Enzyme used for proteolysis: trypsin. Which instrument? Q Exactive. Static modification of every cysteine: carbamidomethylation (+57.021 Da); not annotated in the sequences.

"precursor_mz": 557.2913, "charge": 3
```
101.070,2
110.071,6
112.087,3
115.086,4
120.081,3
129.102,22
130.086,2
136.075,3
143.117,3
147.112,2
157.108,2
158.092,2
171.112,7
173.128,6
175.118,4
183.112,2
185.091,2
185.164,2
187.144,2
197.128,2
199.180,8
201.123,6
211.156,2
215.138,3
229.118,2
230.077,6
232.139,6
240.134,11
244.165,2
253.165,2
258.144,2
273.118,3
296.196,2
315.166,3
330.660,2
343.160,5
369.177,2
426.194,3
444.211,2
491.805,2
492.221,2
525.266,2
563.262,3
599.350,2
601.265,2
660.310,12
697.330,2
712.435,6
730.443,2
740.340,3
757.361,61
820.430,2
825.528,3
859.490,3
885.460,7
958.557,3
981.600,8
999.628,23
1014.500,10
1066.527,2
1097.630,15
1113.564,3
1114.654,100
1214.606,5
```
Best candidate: LGGDLTVEKPPAMEGR
Probability: 99%
Elemental formula: C71H120N20O24S | Calculated mass: 1668.8505 Da | Error: +0.9 ppm | Explained intensity: 35% | Cleavages seen: 12 of 15 | Protein match: Translation initiation factor IF-3 (infC, A0AA87NQV2) | Position in protein: 146-161 | Observed mass: 1668.852 Da
Fragment ions:
112.087: immonium R-NH3
143.117: a2
157.108: y1-H2O
158.092: y1-NH3
171.112: b2
175.118: y1
230.077: GGD internal
232.139: y2
315.166: a4
330.660: y6++
343.160: b4
492.221: y4
563.262: y5
660.310: y6
740.340: y7-NH3
757.361: y7
885.460: y8
1014.500: y9
1113.564: y10
1214.606: y11
Looks chimeric with: RVEITILRD (2+), giving b5 599.350, b6 712.435, y6 730.443, y7 859.490, y8 958.557